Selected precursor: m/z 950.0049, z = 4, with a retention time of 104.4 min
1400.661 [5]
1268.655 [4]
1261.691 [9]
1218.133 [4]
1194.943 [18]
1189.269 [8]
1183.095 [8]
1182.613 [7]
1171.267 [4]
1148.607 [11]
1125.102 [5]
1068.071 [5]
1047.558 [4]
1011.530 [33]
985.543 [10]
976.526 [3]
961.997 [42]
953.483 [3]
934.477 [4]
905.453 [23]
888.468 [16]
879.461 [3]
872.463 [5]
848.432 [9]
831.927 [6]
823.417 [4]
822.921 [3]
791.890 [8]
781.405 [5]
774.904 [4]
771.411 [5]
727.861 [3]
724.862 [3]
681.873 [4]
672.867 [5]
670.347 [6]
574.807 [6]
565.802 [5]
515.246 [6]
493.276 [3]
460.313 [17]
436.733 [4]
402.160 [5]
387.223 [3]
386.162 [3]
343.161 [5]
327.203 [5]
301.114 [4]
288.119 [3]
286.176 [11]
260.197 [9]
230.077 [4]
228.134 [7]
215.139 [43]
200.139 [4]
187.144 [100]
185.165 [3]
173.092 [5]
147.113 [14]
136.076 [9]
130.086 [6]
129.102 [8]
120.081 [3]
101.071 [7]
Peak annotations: 147.113 -> y1; 260.197 -> y2; 187.144 -> y3^2+; 460.313 -> y4; 670.347 -> y12^2+; 727.861 -> y13^2+; 791.890 -> y14^2+; 848.432 -> y15^2+; 905.453 -> y16^2+; 961.997 -> y17^2+; 1011.530 -> y18^2+; 1068.071 -> y19^2+; 1125.102 -> y20^2+; 1182.613 -> y21^2+; 1218.133 -> y22^2+; 1268.655 -> y23^2+; 1171.267 -> y31^3+; 1194.943 -> y32^3+; 215.139 -> b2; 286.176 -> b3; 387.223 -> b4; 872.463 -> b8; 436.733 -> b8^2+; 985.543 -> b9; 493.276 -> b9^2+; 1148.607 -> b10; 574.807 -> b10^2+; 1261.691 -> b11; 681.873 -> b12^2+; 774.904 -> b14^2+; 831.927 -> b15^2+; 888.468 -> b16^2+; 129.102 -> y1-18; 130.086 -> y1-17; 953.483 -> y17-17^2+; 565.802 -> b10-18^2+; 672.867 -> b12-18^2+; 822.921 -> b15-18^2+; 823.417 -> b15-17^2+; 879.461 -> b16-18^2+; 173.092 -> internal-AT; 200.139 -> internal-NL-28; 228.134 -> internal-NL; 230.077 -> internal-DN; 288.119 -> internal-TAD; 301.114 -> internal-ADN; 327.203 -> internal-NLV; 343.161 -> internal-DNL; 402.160 -> internal-TADN; 101.071 -> immonium Q; 120.081 -> immonium F; 136.076 -> immonium Y
Proposed peptide: TIATSQNRIYLTADNLVLNLQDESFTRGSDSLIK - almost certain
Chemical formula: C164H270N46O57 | Calculated mass: 3795.9643 Da | Mass error: +6.9 ppm | Bond coverage: 22 of 33 | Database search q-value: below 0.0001 | From protein: Prohibitin-2 (Phb2, O35129) | Location: 263-296 | Protein's organism: Mus musculus | Measured neutral mass: 3795.990 Da

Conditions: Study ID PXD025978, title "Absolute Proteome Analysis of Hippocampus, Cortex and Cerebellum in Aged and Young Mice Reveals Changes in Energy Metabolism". The biological source of the sample is Mus musculus. Conditions of this sample: strain: C57BL/10J; extract: SDS lysate, MED FASP LysC and trypsin digest. Cleaved with trypsin. MS2 spectra: HCD, acquired on Q Exactive HF.